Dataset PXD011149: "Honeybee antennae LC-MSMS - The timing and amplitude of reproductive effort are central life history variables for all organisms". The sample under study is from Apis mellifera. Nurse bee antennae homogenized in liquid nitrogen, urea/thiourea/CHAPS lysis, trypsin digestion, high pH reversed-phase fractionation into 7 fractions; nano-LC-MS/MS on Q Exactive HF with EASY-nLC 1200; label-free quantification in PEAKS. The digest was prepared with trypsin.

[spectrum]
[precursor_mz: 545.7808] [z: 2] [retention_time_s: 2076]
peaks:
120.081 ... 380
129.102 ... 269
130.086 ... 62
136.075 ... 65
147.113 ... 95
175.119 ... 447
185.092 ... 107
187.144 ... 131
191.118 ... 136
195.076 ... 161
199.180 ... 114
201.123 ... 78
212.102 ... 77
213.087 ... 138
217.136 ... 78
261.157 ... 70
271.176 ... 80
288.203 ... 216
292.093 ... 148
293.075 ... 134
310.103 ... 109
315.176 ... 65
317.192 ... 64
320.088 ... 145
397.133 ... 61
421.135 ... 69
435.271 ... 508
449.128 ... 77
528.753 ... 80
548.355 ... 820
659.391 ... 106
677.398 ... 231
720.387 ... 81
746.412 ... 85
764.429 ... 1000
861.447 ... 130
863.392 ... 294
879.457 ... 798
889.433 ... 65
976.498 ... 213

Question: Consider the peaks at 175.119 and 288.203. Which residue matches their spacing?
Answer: The interval measures 113.084 and matches leucine or isoleucine (L/I), residue mass 113.084.

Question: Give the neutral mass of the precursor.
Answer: 1089.547 Da, which is the difference m/z − 1.00728 multiplied by 2.

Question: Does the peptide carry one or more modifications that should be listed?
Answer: No, none to report.

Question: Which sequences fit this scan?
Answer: NPDSELFIR - 99%

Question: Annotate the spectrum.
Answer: 175.119 (y1) | 288.203 (y2) | 435.271 (y3) | 548.355 (y4) | 677.398 (y5) | 764.429 (y6) | 879.457 (y7) | 212.102 (b2) | 271.176 (y2-17) | 659.391 (y5-18) | 746.412 (y6-18) | 861.447 (y7-18) | 195.076 (b2-17) | 310.103 (b3-17) | 397.133 (b4-17) | 185.092 (int PD-28) | 213.087 (int PD) | 261.157 (int LF) | 120.081 (F immonium)

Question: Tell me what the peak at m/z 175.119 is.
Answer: m/z 175.119 is y1: the last residue (R), charge 1+.

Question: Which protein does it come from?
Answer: Glucosidase II subunit alpha (551205, A0A7M7IXJ7), residues 641 to 649.

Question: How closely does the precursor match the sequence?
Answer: The computed m/z is 545.7800; the error is therefore +1.4 ppm.

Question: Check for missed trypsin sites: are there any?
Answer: No.